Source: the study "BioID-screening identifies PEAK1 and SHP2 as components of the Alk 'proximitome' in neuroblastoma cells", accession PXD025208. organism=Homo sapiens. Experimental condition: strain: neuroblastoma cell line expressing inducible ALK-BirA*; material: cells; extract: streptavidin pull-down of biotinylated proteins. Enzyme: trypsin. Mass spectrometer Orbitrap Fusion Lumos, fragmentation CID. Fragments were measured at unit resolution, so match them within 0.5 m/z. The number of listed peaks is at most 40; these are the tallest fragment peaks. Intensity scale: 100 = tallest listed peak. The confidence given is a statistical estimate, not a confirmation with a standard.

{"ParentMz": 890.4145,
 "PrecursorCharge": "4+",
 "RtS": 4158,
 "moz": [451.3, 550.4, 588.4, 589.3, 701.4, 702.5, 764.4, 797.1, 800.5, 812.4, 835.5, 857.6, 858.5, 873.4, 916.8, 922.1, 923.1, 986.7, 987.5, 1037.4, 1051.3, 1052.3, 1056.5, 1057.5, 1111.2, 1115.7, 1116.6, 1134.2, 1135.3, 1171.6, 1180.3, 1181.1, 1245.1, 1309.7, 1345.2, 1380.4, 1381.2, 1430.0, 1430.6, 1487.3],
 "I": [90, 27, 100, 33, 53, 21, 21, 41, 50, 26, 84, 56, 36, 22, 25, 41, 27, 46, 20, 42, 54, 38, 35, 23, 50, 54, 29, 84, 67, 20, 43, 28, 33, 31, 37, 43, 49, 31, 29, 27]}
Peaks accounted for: 451.3: y(1) +K(tmtpro), 588.4: y(2) +H, 701.4: y(3) +L, 800.5: y(4) +V, 797.1: y(18)+++, 1309.7: y(20)++ +DD, 873.4: y(20)+++, 916.8: y(21)+++ +E, 550.4: b(2) +(tmtpro)-MN, 812.4: b(4) +FD, 1056.5: b(6) +ED, 1171.6: b(7) +D, 764.4: b(10)++ +REA, 857.6: b(12)++ +AD, 922.1: b(13)++ +E, 986.7: b(14)++ +E, 1115.7: b(16)++ +EE, 1180.3: b(17)++ +E, 1380.4: b(21)++, 1430.0: b(22)++ +V, 589.3: y(2) isotope, 702.5: y(3) isotope, 1057.5: b(6) isotope
First choice: (tmtpro)-MNFDEDDREAADEEEEEEEAAVLHK(tmtpro)
Reliability: 99%
Other contenders: -
Modified residues: a TMTpro tag on the N-terminus and a TMTpro tag on K25; Monoisotopic mass: 3557.6237 Da; Error: +1.5 ppm; Cleavages seen: 15 of 24; From protein: Very large A-kinase anchor protein (CRYBG3, Q68DQ2); Taxon: Homo sapiens; Observed mass: 3557.629 Da